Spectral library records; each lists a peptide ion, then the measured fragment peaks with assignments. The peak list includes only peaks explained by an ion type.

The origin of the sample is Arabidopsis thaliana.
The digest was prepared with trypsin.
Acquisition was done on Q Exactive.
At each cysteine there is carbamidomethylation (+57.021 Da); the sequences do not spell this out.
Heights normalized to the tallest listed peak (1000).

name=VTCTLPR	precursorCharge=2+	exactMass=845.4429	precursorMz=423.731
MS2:
MZ:133.044, h:113, assignment:immonium C(cam)
MZ:173.129, h:368, assignment:a2
MZ:175.120, h:264, assignment:y1
MZ:183.114, h:39, assignment:b2-H2O
MZ:201.124, h:153, assignment:b2
MZ:234.091, h:33, assignment:internal TC-CO
MZ:255.146, h:208, assignment:y2-NH3
MZ:262.088, h:95, assignment:internal TC
MZ:272.173, h:274, assignment:y2
MZ:323.672, h:49, assignment:y5^2+
MZ:385.257, h:162, assignment:y3
MZ:486.308, h:584, assignment:y4
MZ:646.337, h:1000, assignment:y5
MZ:729.377, h:33, assignment:y6-H2O
MZ:747.386, h:419, assignment:y6
Match probability: 99%

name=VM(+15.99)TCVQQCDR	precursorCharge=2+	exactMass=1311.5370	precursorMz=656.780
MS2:
MZ:133.043, h:16, assignment:immonium C(cam)
MZ:158.093, h:13, assignment:y1-NH3
MZ:175.120, h:209, assignment:y1
MZ:183.114, h:65, assignment:b2-CH4SO
MZ:221.096, h:11, assignment:internal M(+15.99)T-CO
MZ:232.112, h:18, assignment:internal CV-CO
MZ:244.077, h:15, assignment:internal TC-H2O
MZ:247.113, h:201, assignment:b2
MZ:249.091, h:44, assignment:internal M(+15.99)T
MZ:260.108, h:16, assignment:internal CV
MZ:262.087, h:82, assignment:internal TC
MZ:273.122, h:16, assignment:y2-NH3
MZ:284.162, h:39, assignment:b3-CH4SO
MZ:290.147, h:58, assignment:y2
MZ:330.150, h:37, assignment:b3-H2O
MZ:343.146, h:12, assignment:internal TCV-H2O
MZ:348.161, h:71, assignment:b3
MZ:361.156, h:17, assignment:internal TCV
MZ:409.122, h:16, assignment:internal M(+15.99)TC
MZ:433.154, h:11, assignment:y3-NH3
MZ:450.179, h:157, assignment:y3
MZ:490.185, h:13, assignment:b4-H2O
MZ:508.193, h:17, assignment:b4
MZ:524.720, h:38, assignment:y8-H2O^2+
MZ:561.212, h:54, assignment:y4-NH3
MZ:578.238, h:230, assignment:y4
MZ:598.238, h:36, assignment:y9-H2O^2+
MZ:607.258, h:15, assignment:b5
MZ:624.783, h:91, assignment:parent-CH4SO^2+
MZ:688.284, h:41, assignment:y5-H2O
MZ:689.273, h:114, assignment:y5-NH3
MZ:706.298, h:425, assignment:y5
MZ:805.367, h:314, assignment:y6
MZ:965.398, h:381, assignment:y7
MZ:1048.439, h:44, assignment:y8-H2O
MZ:1049.427, h:67, assignment:y8-NH3
MZ:1066.447, h:1000, assignment:y8
MZ:1149.478, h:32, assignment:y9-CH4SO
Match probability: 99%

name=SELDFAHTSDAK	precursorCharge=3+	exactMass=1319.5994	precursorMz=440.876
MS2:
MZ:120.082, h:523, assignment:immonium F
MZ:129.103, h:594, assignment:y1-H2O
MZ:130.088, h:264, assignment:y1-NH3
MZ:147.114, h:401, assignment:y1
MZ:189.088, h:1000, assignment:a2
MZ:190.089, h:45, assignment:a2 M+1
MZ:200.141, h:61, assignment:y2-H2O
MZ:201.124, h:182, assignment:y2-NH3
MZ:209.105, h:59, assignment:internal AH
MZ:217.083, h:410, assignment:b2
MZ:218.152, h:845, assignment:y2
MZ:229.119, h:152, assignment:internal LD
MZ:235.109, h:84, assignment:internal DF-CO
MZ:239.116, h:75, assignment:internal HT
MZ:263.104, h:46, assignment:internal DF
MZ:329.665, h:55, assignment:y6^2+
MZ:356.175, h:72, assignment:y7-H2O^2+
MZ:365.179, h:62, assignment:y7^2+
MZ:376.186, h:64, assignment:internal LDF
MZ:420.208, h:67, assignment:y4
MZ:471.204, h:44, assignment:internal DFAH
MZ:521.259, h:325, assignment:y5
MZ:640.307, h:130, assignment:y6-H2O
MZ:658.315, h:294, assignment:y6
MZ:711.341, h:44, assignment:y7-H2O
MZ:729.356, h:197, assignment:y7
MZ:876.424, h:49, assignment:y8
MZ:991.457, h:77, assignment:y9
Match probability: 99%

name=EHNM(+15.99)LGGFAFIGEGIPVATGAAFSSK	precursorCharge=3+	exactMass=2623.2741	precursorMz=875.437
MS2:
MZ:120.082, h:336, assignment:immonium F
MZ:129.103, h:42, assignment:y1-H2O
MZ:143.119, h:39, assignment:internal LG-CO
MZ:147.114, h:34, assignment:y1
MZ:159.078, h:18, assignment:internal TG
MZ:169.135, h:230, assignment:internal PV-CO
MZ:171.114, h:36, assignment:internal LG
MZ:187.073, h:90, assignment:internal GE
MZ:197.130, h:125, assignment:internal PV
MZ:219.114, h:18, assignment:internal FA
MZ:234.147, h:15, assignment:y2
MZ:244.094, h:150, assignment:internal GEG
MZ:268.167, h:64, assignment:internal GIP
MZ:300.159, h:17, assignment:internal IGE
MZ:321.179, h:46, assignment:y3
MZ:329.184, h:34, assignment:internal VATG
MZ:333.156, h:15, assignment:internal GGFA
MZ:357.179, h:57, assignment:internal IGEG
MZ:369.216, h:28, assignment:internal PVAT
MZ:451.697, h:30, assignment:b8^2+
MZ:468.248, h:71, assignment:y4
MZ:478.702, h:18, assignment:b9-NH3^2+
MZ:487.216, h:66, assignment:b9^2+
MZ:497.276, h:41, assignment:internal PVATGA
MZ:509.276, h:33, assignment:y11-H2O^2+
MZ:510.181, h:37, assignment:b4-H2O
MZ:518.279, h:156, assignment:y11^2+
MZ:539.286, h:83, assignment:y5
MZ:560.751, h:61, assignment:b10^2+
MZ:610.325, h:43, assignment:y6
MZ:641.281, h:42, assignment:b5
MZ:667.347, h:123, assignment:y7
MZ:698.303, h:32, assignment:b6
MZ:755.321, h:38, assignment:b7
MZ:768.394, h:168, assignment:y8
MZ:821.411, h:35, assignment:y9-H2O
MZ:839.431, h:335, assignment:y9
MZ:884.368, h:33, assignment:b8-H2O
MZ:902.388, h:86, assignment:b8
MZ:909.430, h:30, assignment:b9-CH4SO
MZ:938.498, h:54, assignment:y10
MZ:955.411, h:58, assignment:b9-H2O
MZ:973.424, h:229, assignment:b9
MZ:1017.538, h:53, assignment:y11-H2O
MZ:1035.553, h:1000, assignment:y11
MZ:1092.501, h:16, assignment:a10
MZ:1102.481, h:44, assignment:b10-H2O
MZ:1103.484, h:52, assignment:b10-H2O M+1
MZ:1120.493, h:245, assignment:b10
MZ:1148.628, h:32, assignment:y12
MZ:1169.574, h:32, assignment:b11-CH4SO
MZ:1170.577, h:33, assignment:b11-CH4SO M+1
MZ:1205.655, h:56, assignment:y13
MZ:1233.578, h:94, assignment:b11
MZ:1290.607, h:19, assignment:b12
MZ:1391.731, h:48, assignment:y15
MZ:1476.654, h:45, assignment:b14
MZ:1477.653, h:57, assignment:b14 M+1
MZ:1589.750, h:35, assignment:b15
Match probability: 99%